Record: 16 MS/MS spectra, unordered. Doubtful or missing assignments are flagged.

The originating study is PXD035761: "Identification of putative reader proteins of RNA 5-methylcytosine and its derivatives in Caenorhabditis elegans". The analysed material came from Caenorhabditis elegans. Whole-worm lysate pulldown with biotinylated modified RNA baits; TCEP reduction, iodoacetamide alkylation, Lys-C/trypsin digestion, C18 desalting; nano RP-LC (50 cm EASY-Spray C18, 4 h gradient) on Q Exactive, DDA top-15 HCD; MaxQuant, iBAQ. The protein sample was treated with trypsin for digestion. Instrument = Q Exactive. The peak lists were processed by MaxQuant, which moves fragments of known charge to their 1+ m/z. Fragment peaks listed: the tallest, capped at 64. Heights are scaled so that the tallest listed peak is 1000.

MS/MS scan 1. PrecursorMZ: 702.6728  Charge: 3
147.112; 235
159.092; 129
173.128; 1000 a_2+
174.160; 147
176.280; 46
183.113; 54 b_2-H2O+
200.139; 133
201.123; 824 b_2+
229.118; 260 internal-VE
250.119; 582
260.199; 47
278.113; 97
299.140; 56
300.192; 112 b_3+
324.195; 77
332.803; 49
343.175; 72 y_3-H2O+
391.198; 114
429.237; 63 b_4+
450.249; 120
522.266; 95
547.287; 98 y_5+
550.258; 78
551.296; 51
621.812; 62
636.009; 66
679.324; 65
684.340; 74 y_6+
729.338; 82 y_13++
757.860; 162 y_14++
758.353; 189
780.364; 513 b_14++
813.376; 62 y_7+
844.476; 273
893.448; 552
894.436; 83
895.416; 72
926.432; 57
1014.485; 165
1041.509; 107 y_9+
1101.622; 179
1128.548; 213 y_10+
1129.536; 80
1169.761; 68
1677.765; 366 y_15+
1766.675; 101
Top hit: SIVEYGTDISDLEHSVEGR (0.99)

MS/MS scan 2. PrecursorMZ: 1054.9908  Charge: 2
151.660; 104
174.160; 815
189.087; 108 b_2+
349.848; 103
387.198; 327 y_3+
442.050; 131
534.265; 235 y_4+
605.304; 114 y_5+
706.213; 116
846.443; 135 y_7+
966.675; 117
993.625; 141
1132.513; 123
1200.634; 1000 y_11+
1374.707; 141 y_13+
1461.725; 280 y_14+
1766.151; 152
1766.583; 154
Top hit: STESGDASSSPSAVLQAFPDR (0.90)

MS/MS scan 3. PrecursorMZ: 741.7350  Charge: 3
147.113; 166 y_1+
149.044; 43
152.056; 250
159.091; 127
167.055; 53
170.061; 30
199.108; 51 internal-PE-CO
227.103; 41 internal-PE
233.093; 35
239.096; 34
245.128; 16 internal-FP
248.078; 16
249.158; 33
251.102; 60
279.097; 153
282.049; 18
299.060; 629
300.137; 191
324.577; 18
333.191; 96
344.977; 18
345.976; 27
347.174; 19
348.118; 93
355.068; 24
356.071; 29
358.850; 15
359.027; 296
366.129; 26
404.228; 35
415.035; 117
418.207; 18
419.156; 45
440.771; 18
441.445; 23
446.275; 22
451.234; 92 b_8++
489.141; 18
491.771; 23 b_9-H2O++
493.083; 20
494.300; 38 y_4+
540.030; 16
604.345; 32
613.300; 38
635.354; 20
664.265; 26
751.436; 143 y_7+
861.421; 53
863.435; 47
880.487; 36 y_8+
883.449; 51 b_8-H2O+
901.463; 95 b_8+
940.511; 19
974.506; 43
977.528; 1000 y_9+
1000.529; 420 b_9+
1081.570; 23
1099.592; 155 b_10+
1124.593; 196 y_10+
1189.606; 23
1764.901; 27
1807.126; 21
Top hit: KLIESNDTVVFPEGVTFTVK (0.90)

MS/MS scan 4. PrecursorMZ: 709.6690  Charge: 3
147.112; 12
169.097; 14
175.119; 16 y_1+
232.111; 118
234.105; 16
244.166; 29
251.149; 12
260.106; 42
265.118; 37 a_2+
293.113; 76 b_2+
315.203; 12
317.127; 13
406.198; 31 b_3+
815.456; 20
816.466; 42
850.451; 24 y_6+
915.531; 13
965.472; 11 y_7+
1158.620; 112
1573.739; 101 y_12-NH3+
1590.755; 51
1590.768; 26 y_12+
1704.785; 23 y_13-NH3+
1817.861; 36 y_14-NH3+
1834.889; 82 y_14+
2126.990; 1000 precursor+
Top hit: YELMPNEERDRVEYQR (0.90)

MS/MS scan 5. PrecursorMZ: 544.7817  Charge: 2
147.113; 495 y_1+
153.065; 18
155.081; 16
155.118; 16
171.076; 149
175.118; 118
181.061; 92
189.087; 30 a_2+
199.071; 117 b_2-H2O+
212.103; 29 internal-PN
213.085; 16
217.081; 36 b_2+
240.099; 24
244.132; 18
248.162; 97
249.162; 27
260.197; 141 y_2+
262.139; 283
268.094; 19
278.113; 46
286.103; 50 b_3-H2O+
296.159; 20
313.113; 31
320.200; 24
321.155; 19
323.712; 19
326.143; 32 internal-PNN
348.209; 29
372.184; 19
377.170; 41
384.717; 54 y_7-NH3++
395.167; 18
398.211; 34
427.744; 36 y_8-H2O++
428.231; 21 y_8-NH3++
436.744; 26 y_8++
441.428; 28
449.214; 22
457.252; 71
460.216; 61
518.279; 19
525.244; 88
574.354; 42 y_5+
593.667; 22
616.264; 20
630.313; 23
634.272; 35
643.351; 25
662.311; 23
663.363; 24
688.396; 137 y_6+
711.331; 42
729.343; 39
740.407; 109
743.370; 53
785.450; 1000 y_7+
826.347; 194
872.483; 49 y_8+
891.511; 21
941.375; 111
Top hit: ESSPNNSLIK (0.99)

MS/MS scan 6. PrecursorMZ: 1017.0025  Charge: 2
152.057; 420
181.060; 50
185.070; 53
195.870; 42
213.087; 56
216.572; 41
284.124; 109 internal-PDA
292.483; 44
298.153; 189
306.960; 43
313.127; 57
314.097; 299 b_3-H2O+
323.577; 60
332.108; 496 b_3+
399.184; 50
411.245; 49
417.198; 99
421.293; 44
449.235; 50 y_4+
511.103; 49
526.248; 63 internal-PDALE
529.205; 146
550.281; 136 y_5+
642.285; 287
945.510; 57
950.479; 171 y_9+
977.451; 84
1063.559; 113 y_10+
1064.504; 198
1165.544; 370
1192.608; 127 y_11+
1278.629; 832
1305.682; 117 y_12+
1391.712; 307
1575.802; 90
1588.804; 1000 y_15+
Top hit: ESDIPDALELSEAITSNTK (0.90)

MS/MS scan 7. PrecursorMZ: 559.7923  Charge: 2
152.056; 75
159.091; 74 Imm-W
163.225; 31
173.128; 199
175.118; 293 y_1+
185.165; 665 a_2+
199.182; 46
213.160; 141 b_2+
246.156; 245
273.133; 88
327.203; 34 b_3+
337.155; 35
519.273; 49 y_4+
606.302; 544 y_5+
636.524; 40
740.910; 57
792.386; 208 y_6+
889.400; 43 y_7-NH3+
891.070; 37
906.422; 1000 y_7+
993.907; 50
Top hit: LVNWSC(+57.02)ALR (0.99)

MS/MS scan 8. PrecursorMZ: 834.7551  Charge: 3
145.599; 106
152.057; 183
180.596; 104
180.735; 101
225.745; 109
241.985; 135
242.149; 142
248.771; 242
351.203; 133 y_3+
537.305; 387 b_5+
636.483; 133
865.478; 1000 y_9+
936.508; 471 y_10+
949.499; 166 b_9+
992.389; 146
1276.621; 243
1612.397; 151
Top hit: (-17.03)-QKPSLPVSEPDNYQAGGLSSLFGK (0.60)

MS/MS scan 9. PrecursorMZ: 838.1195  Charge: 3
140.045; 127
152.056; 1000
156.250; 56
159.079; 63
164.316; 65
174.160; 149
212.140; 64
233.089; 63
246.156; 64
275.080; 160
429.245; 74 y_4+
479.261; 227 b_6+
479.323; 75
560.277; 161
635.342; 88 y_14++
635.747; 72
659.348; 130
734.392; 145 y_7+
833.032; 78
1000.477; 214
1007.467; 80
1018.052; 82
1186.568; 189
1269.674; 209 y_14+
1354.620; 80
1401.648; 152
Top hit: GGGPPLPGAAQGIVAPGGGAPVPHAPANK (0.60)

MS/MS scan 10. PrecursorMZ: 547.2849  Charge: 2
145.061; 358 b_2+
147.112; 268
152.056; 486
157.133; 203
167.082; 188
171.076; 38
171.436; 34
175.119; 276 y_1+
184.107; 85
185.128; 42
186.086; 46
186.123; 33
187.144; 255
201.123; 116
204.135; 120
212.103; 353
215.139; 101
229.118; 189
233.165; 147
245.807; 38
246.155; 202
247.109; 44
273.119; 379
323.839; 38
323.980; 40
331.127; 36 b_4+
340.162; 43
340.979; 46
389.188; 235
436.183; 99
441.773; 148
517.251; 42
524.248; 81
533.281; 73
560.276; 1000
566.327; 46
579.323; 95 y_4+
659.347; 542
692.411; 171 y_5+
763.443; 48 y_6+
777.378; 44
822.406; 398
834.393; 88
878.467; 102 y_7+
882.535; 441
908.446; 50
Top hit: SGADALQLYR (0.90)

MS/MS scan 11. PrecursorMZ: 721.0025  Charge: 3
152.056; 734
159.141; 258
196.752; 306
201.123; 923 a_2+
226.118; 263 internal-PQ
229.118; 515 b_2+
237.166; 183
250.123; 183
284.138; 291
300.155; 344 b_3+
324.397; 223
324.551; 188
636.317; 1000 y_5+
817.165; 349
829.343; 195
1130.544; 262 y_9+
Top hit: DLAIDDPQYSYMISSWTR (0.60)

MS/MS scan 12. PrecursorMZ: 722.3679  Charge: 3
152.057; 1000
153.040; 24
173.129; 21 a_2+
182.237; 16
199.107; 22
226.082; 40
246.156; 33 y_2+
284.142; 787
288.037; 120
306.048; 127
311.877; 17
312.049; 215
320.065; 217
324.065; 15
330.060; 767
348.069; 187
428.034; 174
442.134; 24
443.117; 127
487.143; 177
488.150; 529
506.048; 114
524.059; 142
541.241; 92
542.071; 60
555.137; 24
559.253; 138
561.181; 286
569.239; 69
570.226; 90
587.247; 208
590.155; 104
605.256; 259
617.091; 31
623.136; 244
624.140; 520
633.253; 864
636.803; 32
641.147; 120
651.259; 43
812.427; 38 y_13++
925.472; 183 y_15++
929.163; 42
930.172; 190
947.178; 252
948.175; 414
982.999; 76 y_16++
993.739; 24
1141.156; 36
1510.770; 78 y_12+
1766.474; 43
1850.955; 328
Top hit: VTDPELFVEIFRDQTEAR (0.90)

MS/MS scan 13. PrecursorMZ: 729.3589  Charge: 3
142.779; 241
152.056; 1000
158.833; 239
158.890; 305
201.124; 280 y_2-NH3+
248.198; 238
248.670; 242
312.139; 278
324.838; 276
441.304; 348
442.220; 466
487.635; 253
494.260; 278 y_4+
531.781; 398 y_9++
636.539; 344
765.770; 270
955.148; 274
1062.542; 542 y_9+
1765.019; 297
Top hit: SPPEGWDLIEPTLEQFEAK (0.60)

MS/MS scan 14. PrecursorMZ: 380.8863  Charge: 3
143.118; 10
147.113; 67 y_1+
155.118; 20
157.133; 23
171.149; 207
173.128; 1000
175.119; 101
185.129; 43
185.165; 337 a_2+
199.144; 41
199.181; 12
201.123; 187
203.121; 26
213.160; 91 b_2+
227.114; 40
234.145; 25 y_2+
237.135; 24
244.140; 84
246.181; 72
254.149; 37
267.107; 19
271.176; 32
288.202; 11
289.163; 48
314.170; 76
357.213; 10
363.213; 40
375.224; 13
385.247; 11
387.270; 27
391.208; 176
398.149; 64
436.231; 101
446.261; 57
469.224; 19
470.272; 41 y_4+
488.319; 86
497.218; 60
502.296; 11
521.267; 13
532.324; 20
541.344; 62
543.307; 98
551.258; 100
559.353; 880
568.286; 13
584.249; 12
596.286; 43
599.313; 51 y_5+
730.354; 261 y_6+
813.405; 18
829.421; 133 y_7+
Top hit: VIVVMEHVSK (0.99)

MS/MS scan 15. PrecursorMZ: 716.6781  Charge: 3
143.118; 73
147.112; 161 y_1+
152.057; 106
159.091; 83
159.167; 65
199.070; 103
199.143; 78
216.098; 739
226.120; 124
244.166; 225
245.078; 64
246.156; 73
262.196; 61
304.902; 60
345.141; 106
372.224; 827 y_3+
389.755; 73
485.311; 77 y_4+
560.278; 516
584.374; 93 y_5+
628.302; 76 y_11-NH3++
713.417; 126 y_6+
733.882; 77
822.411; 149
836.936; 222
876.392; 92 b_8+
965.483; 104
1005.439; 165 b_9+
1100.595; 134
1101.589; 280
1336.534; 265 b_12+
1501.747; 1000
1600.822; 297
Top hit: KLSSDEESEESDVEVLPQK (0.90)

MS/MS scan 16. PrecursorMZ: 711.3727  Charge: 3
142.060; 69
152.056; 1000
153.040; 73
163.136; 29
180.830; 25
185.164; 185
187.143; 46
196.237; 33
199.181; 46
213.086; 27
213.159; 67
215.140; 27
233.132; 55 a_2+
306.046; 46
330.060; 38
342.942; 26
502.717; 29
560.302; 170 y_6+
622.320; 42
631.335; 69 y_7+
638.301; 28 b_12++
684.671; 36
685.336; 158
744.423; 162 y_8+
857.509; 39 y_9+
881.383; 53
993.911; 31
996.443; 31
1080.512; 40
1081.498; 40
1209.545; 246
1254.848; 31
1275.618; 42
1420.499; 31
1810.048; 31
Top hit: M(+15.99)LDSVDRGNSALIIAPTSAGK (0.60)